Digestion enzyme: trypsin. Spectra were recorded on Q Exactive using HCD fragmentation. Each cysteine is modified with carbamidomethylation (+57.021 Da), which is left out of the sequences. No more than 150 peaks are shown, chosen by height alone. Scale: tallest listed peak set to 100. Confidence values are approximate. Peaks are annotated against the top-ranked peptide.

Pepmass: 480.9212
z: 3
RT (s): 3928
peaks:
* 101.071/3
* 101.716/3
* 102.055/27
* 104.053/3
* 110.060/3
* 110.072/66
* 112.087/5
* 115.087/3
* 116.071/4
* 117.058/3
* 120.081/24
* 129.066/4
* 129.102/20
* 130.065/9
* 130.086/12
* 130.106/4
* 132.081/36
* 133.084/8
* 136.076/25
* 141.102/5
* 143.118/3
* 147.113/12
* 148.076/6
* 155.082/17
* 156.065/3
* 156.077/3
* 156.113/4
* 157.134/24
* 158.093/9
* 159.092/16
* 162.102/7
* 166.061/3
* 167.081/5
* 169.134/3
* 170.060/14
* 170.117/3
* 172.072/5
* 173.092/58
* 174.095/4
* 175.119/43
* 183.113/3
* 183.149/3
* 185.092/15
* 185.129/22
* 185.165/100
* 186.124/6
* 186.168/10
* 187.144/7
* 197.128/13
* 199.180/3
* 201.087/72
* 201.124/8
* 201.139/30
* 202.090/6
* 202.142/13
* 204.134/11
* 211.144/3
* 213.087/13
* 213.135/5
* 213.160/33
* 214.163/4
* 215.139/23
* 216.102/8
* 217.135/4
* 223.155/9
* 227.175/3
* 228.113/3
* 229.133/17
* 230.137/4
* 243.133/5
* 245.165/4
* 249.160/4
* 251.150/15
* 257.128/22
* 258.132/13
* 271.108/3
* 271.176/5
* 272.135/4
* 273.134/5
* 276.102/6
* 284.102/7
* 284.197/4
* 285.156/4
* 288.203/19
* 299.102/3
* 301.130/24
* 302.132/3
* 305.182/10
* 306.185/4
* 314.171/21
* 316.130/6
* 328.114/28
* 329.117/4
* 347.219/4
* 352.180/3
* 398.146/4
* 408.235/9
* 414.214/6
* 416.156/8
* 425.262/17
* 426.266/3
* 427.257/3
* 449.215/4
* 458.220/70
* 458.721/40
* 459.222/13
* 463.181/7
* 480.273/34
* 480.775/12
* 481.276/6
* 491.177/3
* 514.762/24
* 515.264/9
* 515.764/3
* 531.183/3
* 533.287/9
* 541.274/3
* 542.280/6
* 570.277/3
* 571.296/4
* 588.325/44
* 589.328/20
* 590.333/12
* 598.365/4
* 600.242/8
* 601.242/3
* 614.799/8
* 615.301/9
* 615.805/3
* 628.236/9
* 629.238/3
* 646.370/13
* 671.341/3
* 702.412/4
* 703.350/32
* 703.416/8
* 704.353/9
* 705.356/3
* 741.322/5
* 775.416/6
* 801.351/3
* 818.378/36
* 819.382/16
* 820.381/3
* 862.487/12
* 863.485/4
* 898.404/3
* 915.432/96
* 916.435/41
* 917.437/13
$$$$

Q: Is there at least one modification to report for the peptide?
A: No, none.

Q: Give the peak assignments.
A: y1 +R = 175.119; y2 +L = 288.203; y3 +H = 425.262; y3^2 = 213.135; y4 +Y = 588.325; y5 +D = 703.350; y5^2 = 352.180; y6 +D = 818.378; y7 +P = 915.432; y7^2 = 458.220; y8^2 +L = 514.762; y10^2 +AE = 614.799; y11^2 +L = 671.341; b2 +VL = 213.160; b3 +A = 284.197; y1-17 = 158.093; y2-17 = 271.176; y3-17 = 408.235; y4-17 = 571.296; y6-17 = 801.351; y7-17 = 898.404; y7-18^2 = 449.215; y9-18^2 = 570.277; a2 = 185.165; LA-28 internal = 157.134; AE-28 internal = 173.092; LP-28 internal = 183.149; PD-28 internal = 185.092; LA internal = 185.129; AE internal = 201.087; LP internal = 211.144; PD internal = 213.087; EL-28 internal = 215.139; HL-28 internal = 223.155; EL internal = 243.133; HL internal = 251.150; YH-28 internal = 273.134; YH internal = 301.130; LAE internal = 314.171; PDD internal = 328.114; YHL internal = 414.214; DYH internal = 416.156; LAEL internal = 427.257; PDDY internal = 491.177; DDYH internal = 531.183; PDDYH internal = 628.236; PDDYHL internal = 741.322; E immonium = 102.055; H immonium = 110.072; R-17 immonium = 112.087; Y immonium = 136.076; AE-28 internal+i = 174.095; a2+i = 186.168; AE internal+i = 202.090; b2+i = 214.163; YH internal+i = 302.132; PDD internal+i = 329.117; y3+i = 426.266; y7^2+i = 458.721; y7^2+2i = 459.222; y8^2+i = 515.264; y8^2+2i = 515.764; y4+i = 589.328; y4+2i = 590.333; y10^2+i = 615.301; y10^2+2i = 615.805; PDDYH internal+i = 629.238; y5+i = 704.353; y5+2i = 705.356; y6+i = 819.382; y6+2i = 820.381; y7+i = 916.435; y7+2i = 917.437

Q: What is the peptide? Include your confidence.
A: VLAELPDDYHLR (prob. 0.99)